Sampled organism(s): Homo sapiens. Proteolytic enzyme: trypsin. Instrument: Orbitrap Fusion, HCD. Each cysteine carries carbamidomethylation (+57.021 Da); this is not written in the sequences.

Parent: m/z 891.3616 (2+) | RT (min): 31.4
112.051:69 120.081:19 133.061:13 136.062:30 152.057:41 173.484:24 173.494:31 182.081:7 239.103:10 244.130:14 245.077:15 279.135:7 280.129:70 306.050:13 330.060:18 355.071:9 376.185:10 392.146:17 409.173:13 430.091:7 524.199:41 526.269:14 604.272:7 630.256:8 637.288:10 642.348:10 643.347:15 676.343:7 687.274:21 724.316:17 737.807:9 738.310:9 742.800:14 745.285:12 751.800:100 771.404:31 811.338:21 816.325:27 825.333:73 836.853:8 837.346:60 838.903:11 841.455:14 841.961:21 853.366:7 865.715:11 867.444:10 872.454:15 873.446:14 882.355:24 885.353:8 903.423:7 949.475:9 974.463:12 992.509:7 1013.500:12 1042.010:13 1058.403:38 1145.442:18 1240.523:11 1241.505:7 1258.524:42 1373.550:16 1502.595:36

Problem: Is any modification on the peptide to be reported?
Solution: None.

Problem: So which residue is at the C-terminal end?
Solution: N, asparagine.

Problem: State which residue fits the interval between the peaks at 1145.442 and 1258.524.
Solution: The gap equals 113.082 and corresponds to leucine or isoleucine (L/I), which has a residue mass of 113.084.

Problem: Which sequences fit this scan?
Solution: DTFEHDPSESIDEFN (confidence 0.99)

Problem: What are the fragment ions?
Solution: 751.800 b13++, 825.333 b14++, 280.129 y2, 1258.524 b11, 524.199 y4, 1058.403 b9, 1502.595 b13, 816.325 b14-H2O++, 882.355 precursor-H2O++, 687.274 b12++, 120.081 Imm-F, 1145.442 b10, 392.146 y3-NH3, 724.316 y6, 1373.550 b12, 245.077 int. DE, 742.800 b13-H2O++, 133.061 y1, 409.173 y3, 745.285 b6, 1240.523 b11-H2O, 637.288 y5, 630.256 b5, 853.366 y7